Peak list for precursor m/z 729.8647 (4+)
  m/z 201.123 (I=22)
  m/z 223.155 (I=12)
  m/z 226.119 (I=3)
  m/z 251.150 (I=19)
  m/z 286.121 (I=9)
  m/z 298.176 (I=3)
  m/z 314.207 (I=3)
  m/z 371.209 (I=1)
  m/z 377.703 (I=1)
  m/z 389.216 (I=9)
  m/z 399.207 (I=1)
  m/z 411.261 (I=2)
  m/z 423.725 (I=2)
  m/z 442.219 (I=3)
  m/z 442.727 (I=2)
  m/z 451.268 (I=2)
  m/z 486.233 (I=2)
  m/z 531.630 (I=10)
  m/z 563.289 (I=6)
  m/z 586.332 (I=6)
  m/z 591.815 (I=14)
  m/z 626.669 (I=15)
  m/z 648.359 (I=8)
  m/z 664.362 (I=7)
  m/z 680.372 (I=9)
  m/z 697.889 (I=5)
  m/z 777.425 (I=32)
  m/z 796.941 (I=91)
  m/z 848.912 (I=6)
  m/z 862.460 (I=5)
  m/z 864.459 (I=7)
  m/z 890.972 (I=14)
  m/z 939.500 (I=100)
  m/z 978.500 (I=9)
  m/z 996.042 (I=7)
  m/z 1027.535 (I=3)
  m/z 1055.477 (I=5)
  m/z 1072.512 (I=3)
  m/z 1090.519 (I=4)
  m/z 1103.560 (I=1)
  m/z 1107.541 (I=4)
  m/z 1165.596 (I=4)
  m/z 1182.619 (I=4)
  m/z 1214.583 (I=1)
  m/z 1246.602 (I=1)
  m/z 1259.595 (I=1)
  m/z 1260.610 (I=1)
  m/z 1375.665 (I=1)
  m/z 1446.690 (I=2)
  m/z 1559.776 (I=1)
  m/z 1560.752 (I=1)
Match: HLPSSDSMSLKVDVEALENSPGATYIR
Confidence: good
Mods: none
Formula: C125H202N34O44S
Calculated mass: 2915.4335 Da
Precursor error: -1.3 ppm
Matched intensity: 26%
Cleavages seen: 9 of 26
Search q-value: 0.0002
Protein: Signal recognition particle subunit SRP72 (Srp72, F8VQC1)
Position in protein: 505-531
Organism: Mus musculus
Precursor neutral mass: 2915.430 Da
Stretches of unproven order: H1-L2, P3-L10, K11-A16, G22-T24, Y25-R27
Assigned peaks: 223.155 = a2, 226.119 = int(PGA), 251.150 = b2, 298.176 = int(LPS), 389.216 = y7²⁺, 423.725 = y8-H2O²⁺, 451.268 = y3, 680.372 = y6, 777.425 = y7, 848.912 = b16²⁺, 864.459 = y8, 978.500 = y9, 1055.477 = b10, 1090.519 = y10-NH3, 1107.541 = y10

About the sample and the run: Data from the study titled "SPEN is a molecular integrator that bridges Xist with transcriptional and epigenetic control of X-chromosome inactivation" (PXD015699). Sample: Mus musculus. Sample details: material: nuclear extract; extract: GFP-trap immunoprecipitate. The protease here was trypsin. Fragmentation was carried out by HCD, with Q Exactive HF-X as the instrument.